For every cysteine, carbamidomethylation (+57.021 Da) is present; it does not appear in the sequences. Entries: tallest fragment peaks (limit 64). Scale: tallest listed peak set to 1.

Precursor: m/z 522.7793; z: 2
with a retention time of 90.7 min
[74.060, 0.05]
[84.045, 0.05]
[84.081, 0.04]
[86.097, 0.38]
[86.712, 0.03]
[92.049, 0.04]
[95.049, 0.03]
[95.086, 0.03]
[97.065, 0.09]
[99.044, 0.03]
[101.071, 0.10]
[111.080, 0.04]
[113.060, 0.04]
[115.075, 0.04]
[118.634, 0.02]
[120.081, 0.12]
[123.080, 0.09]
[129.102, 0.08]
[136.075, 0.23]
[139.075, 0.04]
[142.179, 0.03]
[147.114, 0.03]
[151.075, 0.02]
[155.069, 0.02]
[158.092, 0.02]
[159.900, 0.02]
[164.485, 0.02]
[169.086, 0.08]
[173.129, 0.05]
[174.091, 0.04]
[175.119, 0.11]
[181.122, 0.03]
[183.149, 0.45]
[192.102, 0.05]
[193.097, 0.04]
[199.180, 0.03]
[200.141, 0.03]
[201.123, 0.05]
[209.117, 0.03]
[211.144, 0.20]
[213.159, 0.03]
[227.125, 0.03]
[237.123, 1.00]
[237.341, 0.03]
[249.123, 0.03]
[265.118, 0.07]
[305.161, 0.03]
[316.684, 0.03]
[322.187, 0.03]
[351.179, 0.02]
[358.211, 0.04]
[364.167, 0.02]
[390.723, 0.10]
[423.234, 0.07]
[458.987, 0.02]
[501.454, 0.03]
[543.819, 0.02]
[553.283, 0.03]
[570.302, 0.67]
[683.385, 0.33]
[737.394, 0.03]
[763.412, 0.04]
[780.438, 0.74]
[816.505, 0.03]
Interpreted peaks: {"y1": 175.12, "y2": 322.19, "y3": 423.23, "y4": 570.30, "y5": 683.39, "y6": 780.44, "y6(2+)": 390.72, "b2": 265.12, "y1-NH3": 158.09, "y2-NH3": 305.16, "y6-NH3": 763.41, "a1": 74.06, "a2": 237.12, "internal PI-CO": 183.15, "internal PI": 211.14, "internal FT": 249.12, "internal PIF": 358.21, "immonium L/I": 86.10, "immonium F": 120.08, "immonium Y": 136.08}
Ranked matches:
1. TYPIFTFR (prob. 99%)
Chemical formula: C52H73N11O12
Measured neutral mass: 1043.544 Da
Order not fixed by the main ion series: T1-Y2

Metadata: Sample conditions: organism: bacterioplankton community (unclassified bacteria); material: seawater, 0.2-3 µm filter fraction (free-living bacteria); setting: coastal North Sea, 1 m depth, spring phytoplankton bloom; time: sampling day 7; time of day: 9 pm (late); fraction: gel slice 19. The peptides come from proteins digested with trypsin. Instrument: Q Exactive (fragmentation by HCD).